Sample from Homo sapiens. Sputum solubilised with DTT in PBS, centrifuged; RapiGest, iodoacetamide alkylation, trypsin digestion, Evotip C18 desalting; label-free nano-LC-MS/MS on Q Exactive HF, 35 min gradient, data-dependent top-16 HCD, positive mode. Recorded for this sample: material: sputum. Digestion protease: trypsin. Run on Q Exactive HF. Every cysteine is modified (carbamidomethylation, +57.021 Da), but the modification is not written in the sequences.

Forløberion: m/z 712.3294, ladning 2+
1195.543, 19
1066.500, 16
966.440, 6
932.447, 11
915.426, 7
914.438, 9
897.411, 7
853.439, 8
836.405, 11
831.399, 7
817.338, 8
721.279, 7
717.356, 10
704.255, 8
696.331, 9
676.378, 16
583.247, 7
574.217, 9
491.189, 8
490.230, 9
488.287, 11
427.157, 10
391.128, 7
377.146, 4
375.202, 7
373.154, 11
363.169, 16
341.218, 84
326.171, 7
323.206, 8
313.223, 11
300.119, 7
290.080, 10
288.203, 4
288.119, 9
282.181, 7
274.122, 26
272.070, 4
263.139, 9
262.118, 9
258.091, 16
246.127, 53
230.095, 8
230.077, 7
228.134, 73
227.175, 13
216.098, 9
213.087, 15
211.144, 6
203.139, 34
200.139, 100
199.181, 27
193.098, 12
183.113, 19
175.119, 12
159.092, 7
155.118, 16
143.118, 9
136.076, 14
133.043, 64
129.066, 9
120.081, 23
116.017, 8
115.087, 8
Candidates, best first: {"NLLFNDNTECLA": "confident, 99%"}
Molecular formula: C60H94N16O22S
Precursor error: -0.5 ppm
Bonds covered: 8 of 11
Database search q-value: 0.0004
Source protein: Lactotransferrin (LTF, P02788)
Residues: 659-670
Species: Homo sapiens
Precursor neutral mass: 1422.644 Da
Cleavage: one end was not made by the enzyme
Order not shown by the fragments: N1-L2, N5-D6, L11-A12
Fragment assignments: 203.14: y2, 363.17: y3, 228.13: b2, 341.22: b3, 488.29: b4, 717.36: b6, 831.40: b7, 932.45: b8, 323.21: b3-H2O, 914.44: b8-H2O, 915.43: b8-NH3, 200.14: a2, 313.22: a3, 375.20: int. LFN, 377.15: int. FND, 391.13: int. TEC, 490.23: int. LFND, 491.19: int. FNDN, 120.08: Imm-F, 133.04: Imm-C(cam)